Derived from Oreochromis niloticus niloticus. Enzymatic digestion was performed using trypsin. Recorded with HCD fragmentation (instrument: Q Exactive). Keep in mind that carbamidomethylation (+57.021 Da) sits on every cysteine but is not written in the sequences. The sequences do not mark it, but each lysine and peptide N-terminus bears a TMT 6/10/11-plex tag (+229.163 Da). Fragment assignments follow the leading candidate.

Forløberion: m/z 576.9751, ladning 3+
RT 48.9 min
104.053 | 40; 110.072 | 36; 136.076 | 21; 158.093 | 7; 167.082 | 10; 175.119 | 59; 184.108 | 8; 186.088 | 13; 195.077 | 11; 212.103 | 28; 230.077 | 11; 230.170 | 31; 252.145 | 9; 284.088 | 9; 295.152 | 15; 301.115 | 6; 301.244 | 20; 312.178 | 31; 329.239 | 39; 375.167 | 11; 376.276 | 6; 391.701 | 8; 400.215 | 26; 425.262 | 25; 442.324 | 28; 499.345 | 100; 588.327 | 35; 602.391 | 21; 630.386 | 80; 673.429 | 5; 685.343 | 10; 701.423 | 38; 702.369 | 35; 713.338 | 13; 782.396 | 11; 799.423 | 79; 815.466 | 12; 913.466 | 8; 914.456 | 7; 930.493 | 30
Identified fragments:
104.05,imm M
110.07,imm H
136.08,imm Y
158.09,y1-NH3
175.12,y1
184.11,int PN-CO
186.09,int AN
212.10,int PN
230.08,int ND
230.17,cleaved tag
295.15,y2-NH3
301.12,int AND
301.24,a1
312.18,y2
329.24,b1
375.17,int PNY
391.70,y6-NH3^2+
400.22,y6^2+
425.26,y3
442.32,b2
499.35,b3
588.33,y4
602.39,a4
630.39,b4
673.43,a5
685.34,y5-NH3
701.42,b5
702.37,y5
782.40,y6-NH3
799.42,y6
815.47,b6
913.47,b7-NH3
914.46,y7
930.49,b7
Likeliest peptide: VLGMANDPNYLHR, 0.99
Formula: C73[13C]4H122N21[15N]O21S
Calculated monoisotopic mass: 1727.8980 Da
Precursor error: +3.2 ppm
Matched intensity: 94%
Cleavages seen: 12 of 12
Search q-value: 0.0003
From protein: Protein phosphatase 2, regulatory subunit A, beta a (PPP2R1B, I3JFS5)
Residues: 573-585
Measured neutral mass: 1727.903 Da
Order taken from the database: none